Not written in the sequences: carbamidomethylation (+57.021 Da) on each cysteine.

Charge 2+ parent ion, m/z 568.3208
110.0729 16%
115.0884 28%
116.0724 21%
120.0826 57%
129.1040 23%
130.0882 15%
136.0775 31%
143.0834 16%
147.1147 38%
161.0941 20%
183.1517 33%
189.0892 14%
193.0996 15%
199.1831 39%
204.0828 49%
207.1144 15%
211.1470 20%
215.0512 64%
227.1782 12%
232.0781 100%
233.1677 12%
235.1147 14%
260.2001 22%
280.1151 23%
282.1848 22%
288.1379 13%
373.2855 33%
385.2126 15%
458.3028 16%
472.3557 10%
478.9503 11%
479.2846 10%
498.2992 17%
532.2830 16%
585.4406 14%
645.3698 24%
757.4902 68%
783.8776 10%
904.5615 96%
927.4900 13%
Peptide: ACFGDLVLIK
Chance of being right: 0.99
Calculated mass: 1134.6107 Da
Error: +14.4 ppm
Bond coverage: 7 of 9
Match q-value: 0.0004
Source protein: YslB family protein (RAK27_06865, A0AAW9JXZ5)
Protein's organism: Carnobacterium maltaromaticum
Observed mass: 1134.627 Da
Marked peaks: 147.11: y1 | 260.20: y2 | 373.29: y3 | 472.36: y4 | 585.44: y5 | 757.49: y7 | 904.56: y8 | 232.08: b2 | 129.10: y1-H2O | 130.09: y1-NH3 | 204.08: a2 | 199.18: LI-CO internal | 227.18: LI internal | 385.21: GDLV internal | 120.08: imm F

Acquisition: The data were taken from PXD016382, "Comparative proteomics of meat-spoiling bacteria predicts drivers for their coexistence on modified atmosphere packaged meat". Recorded for this sample: material: bacterial cells; medium: meat simulation medium; time: exponential growth phase. Enzymatic digestion was performed using trypsin. Mass spectrometer Q Exactive HF-X, fragmentation HCD.